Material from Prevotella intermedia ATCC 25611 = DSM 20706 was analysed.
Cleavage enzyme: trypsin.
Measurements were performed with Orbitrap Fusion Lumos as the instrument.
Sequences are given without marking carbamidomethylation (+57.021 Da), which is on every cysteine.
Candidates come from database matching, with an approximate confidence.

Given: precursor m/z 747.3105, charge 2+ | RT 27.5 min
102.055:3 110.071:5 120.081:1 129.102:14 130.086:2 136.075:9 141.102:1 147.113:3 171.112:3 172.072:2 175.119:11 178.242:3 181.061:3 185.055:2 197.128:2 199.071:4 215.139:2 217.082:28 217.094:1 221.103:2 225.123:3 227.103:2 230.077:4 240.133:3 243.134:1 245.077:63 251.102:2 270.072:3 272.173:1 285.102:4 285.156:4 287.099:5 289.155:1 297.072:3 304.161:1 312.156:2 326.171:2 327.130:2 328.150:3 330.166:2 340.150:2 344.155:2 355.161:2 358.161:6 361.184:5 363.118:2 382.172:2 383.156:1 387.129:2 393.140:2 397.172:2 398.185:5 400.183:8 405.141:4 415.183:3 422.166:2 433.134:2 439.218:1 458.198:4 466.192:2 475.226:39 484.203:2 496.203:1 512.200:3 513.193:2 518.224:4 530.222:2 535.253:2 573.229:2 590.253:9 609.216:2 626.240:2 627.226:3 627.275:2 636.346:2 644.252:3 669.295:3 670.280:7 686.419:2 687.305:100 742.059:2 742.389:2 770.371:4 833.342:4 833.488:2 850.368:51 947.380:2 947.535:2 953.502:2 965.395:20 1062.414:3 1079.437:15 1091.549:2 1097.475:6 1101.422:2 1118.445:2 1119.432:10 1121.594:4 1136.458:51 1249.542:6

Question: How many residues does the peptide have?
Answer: 13 residues long.

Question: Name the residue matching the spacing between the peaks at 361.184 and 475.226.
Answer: Gap 114.042: asparagine (N), residue mass 114.043.

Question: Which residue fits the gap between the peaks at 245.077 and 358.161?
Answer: The two peaks differ by 113.084; this matches leucine or isoleucine (L/I), residue mass 113.084.

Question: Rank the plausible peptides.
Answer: DELGNDYPDNGER [0.99]

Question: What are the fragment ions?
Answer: [(102.055, "imm(E)"), (136.075, "imm(Y)"), (171.112, "internal LG"), (172.072, "internal GN"), (175.119, "y1"), (215.139, "internal EL-CO"), (217.082, "a2"), (225.123, "internal EL-H2O"), (230.077, "internal ND"), (243.134, "internal EL"), (245.077, "b2"), (285.156, "internal LGN"), (287.099, "internal GND"), (304.161, "y2"), (327.130, "internal PDN"), (330.166, "a3"), (340.150, "b3-H2O"), (344.155, "y6(2+)"), (358.161, "b3"), (361.184, "y3"), (393.140, "internal NDY"), (397.172, "b4-H2O"), (400.183, "internal LGND"), (415.183, "b4"), (458.198, "y4-NH3"), (475.226, "y4"), (512.200, "b5-NH3"), (513.193, "internal PDNGE"), (573.229, "y5-NH3"), (590.253, "y5"), (626.240, "b6-H2O"), (627.226, "b6-NH3"), (644.252, "b6"), (669.295, "y6-H2O"), (670.280, "y6-NH3"), (687.305, "y6"), (833.342, "y7-NH3"), (850.368, "y7"), (947.380, "y8-H2O"), (965.395, "y8"), (1062.414, "y9-NH3"), (1079.437, "y9"), (1118.445, "y10-H2O"), (1119.432, "y10-NH3"), (1136.458, "y10"), (1249.542, "y11")]
Likely interfering peptide: M(ox)HIPDDPAYYEK (2+), giving y1 147.113, b2 285.102, b3 398.185, y3 439.218, y6 770.371, y9 1097.475